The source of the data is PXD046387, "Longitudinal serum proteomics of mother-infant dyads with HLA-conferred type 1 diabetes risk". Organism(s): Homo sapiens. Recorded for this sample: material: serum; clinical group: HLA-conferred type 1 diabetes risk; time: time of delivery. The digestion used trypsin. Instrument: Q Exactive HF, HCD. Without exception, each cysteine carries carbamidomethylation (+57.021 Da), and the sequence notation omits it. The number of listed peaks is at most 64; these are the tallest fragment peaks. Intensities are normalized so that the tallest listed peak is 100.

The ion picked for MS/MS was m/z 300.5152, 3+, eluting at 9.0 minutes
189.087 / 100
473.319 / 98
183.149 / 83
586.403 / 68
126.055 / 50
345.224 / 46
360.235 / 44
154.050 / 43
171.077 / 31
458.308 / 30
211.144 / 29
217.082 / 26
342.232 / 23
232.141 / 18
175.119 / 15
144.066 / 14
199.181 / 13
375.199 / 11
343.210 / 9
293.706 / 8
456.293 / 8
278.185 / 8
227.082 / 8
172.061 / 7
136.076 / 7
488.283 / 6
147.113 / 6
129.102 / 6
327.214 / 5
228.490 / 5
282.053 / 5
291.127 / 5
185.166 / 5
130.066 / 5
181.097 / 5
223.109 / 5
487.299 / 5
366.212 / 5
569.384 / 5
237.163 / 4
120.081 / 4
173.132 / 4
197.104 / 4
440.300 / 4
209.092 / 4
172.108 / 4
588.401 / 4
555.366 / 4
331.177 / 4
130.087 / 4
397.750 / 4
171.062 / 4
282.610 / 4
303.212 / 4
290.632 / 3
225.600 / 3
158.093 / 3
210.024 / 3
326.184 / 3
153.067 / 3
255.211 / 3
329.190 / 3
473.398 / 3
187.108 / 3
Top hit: SEPLIGRK
P(correct): 99%
Also possible: nothing close
Modified residues: none; Monoisotopic mass: 898.5236 Da; Precursor mass error: +0.2 ppm; Share of listed intensity explained: 57%; Bonds covered: 6 of 7; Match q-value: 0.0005; Source protein: Fibronectin (FN1, P02751); Protein positions: 2073-2080; Neutral mass: 898.524 Da
Peak assignments: 147.113 = y1 | 303.212 = y2 | 360.235 = y3 | 473.319 = y4 | 237.163 = y4(2+) | 586.403 = y5 | 293.706 = y5(2+) | 342.232 = y6(2+) | 228.490 = y6(3+) | 217.082 = b2 | 129.102 = y1-H2O | 130.087 = y1-NH3 | 343.210 = y3-NH3 | 172.108 = y3-NH3(2+) | 456.293 = y4-NH3 | 397.750 = y7-H2O(2+) | 189.087 = a2 | 183.149 = int. PL-CO | 211.144 = int. PL | 327.214 = int. IGR | 440.300 = int. LIGR